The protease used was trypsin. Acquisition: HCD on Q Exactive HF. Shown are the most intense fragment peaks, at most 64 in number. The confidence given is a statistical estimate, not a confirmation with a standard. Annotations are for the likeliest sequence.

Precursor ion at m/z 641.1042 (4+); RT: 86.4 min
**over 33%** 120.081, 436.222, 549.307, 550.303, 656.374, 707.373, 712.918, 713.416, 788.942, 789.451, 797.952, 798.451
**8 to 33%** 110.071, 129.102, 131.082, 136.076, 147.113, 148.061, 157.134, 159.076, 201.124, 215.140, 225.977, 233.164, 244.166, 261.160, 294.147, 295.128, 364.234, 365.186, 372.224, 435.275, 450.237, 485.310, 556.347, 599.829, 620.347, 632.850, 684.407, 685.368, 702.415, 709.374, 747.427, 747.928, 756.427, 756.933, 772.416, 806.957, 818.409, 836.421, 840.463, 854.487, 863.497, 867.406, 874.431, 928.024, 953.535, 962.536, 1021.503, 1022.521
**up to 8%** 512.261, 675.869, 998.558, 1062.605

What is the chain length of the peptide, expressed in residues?
The peptide is 24 residues long.

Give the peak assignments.
147.113 y1, 294.147 y2, 365.186 y3, 436.222 y4, 549.307 y5, 620.347 y6, 707.373 y7, 836.421 y8, 364.234 b3, 435.275 b4, 550.303 b5, 599.829 b11++, 656.374 b12++, 712.918 b13++, 756.427 b14++, 806.957 b15++, 863.497 b16++, 928.024 b17++, 129.102 y1-H2O, 372.224 y4-CH4SO, 485.310 y5-CH4SO, 556.347 y6-CH4SO, 772.416 y8-CH4SO, 818.409 y8-H2O, 798.451 y15-H2O++, 747.427 b14-H2O++, 797.952 b15-H2O++, 854.487 b16-H2O++, 962.536 b18-H2O++, 131.082 internal SA-CO, 159.076 internal SA, 201.124 internal IS, 215.140 internal TL, 110.071 Imm-H, 713.416 b13++ isotope, 747.928 b14-H2O++ isotope, 756.933 b14++ isotope

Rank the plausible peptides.
ILHADPSTLLHLISTLESALAAM[+15.9949]K
How sure: 0.99
Competing matches: -

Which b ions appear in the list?
b3, b4, b5, b11, b12, b13, b14, b15, b16 and b17.

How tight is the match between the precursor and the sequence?
-2.2 ppm, based on a calculated m/z of 641.1056.

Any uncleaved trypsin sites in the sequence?
None were missed.